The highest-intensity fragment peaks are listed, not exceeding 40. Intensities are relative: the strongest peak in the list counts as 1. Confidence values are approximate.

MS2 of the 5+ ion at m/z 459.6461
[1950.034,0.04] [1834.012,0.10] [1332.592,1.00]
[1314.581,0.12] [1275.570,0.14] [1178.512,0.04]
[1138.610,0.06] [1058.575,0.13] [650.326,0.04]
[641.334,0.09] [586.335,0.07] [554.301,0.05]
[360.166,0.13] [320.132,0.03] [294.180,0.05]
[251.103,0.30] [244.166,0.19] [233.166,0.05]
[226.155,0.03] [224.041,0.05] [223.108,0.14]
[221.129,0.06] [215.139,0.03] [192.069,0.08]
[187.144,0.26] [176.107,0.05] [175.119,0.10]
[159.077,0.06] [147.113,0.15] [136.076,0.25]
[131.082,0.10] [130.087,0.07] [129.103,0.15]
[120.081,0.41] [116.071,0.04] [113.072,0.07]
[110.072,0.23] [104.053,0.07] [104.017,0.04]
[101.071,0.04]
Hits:
1) TLMDTRPDILNHNIETVRR (possible)
Observed mass: 2293.194 Da
Annotated peaks: a2+ (187.144); immonium H (110.072); y15+ (1834.012); y1+ (175.119); immonium M (104.053); y9+ (1138.610); b2+ (215.139)

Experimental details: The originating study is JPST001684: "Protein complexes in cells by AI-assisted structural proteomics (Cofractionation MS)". Derived from Bacillus subtilis subsp. subtilis str. 168. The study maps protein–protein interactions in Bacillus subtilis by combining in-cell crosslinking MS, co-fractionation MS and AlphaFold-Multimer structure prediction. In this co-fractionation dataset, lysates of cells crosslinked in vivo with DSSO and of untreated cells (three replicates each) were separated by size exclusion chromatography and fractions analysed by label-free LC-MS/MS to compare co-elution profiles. Sample details: strain: 168. Enzymatic digestion was performed using trypsin. MS/MS acquired on Q Exactive.